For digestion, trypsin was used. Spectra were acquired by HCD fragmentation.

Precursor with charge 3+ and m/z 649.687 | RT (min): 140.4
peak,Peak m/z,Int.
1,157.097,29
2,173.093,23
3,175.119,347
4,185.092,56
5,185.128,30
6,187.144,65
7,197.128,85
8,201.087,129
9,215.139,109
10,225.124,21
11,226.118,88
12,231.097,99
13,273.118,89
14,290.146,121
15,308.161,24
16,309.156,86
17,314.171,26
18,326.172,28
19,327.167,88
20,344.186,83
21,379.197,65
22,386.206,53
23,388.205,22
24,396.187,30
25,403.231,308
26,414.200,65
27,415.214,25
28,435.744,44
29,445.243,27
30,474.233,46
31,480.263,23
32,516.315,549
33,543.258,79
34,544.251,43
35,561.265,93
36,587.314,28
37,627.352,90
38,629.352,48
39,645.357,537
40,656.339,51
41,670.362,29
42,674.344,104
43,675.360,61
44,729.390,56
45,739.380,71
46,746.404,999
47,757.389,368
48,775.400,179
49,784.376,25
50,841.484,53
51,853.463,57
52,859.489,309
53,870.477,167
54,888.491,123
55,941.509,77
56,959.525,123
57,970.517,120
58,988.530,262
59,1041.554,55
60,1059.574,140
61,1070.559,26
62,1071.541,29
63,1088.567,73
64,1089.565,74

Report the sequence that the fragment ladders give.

Charge 3+ and m/z 649.687 put the neutral mass of the precursor at 1946.039 Da.

The y series is read from the C-terminus and starts from water plus a proton (19.018):
y1 175.119: +156.101 = R
y2 290.146: +115.027 = D
y3 403.231: +113.085 = L/I
y4 516.315: +113.084 = L/I
y5 645.357: +129.042 = E
y6 746.404: +101.047 = T
y7 859.489: +113.085 = L/I
y8 988.530: +129.041 = E
y9 1059.574: +71.044 = A
What is left from the last y ion to MH+: 887.47 = a stretch of undetermined residues

b ladder, starting at 1.007 for a proton, read from the N-terminus:
b2 185.092: +184.085 = a gap consistent with P + S
b4 414.200: +229.108 = a gap consistent with Q + T
b5 561.265: +147.065 = F
b7 775.400: +214.135 = a gap consistent with L/I + T
b8 888.491: +113.091 = L/I
b9 959.525: +71.034 = A
b10 1088.567: +129.042 = E

These singly charged ions give only part of the sequence: <184.085><229.108>F<214.135>LAELTELLDR. Any L could be I.

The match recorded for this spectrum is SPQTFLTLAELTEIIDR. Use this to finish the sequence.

184.085 Da is SP, whose residues add up to 184.085.
229.108 Da is QT, whose residues add up to 229.106.
214.135 Da is LT, whose residues add up to 214.132.
The peptide's calculated mass is 1946.036 Da.

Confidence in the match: 0.99
Ion assignments:
mz,ion
157.097,a2
173.093,int(AE-CO)
175.119,y1
185.092,b2
185.128,int(LA)
187.144,int(LT-CO)
197.128,int(LT-H2O)
201.087,int(AE)
215.139,int(LT)
226.118,int(PQ)
231.097,int(TE)
273.118,y2-NH3
290.146,y2
309.156,int(PQT-H2O)
314.171,int(LAE)
327.167,int(PQT)
386.206,y3-NH3
396.187,b4-H2O
403.231,y3
414.200,b4
474.233,int(PQTF)
516.315,y4
543.258,b5-H2O
561.265,b5
627.352,y5-H2O
645.357,y5
656.339,b6-H2O
746.404,y6
757.389,b7-H2O
775.400,b7
841.484,y7-H2O
859.489,y7
870.477,b8-H2O
888.491,b8
941.509,b9-H2O
959.525,b9
970.517,y8-H2O
988.530,y8
1041.554,y9-H2O
1059.574,y9
1070.559,b10-H2O
1071.541,b10-NH3
1088.567,b10
1089.565,b10 13C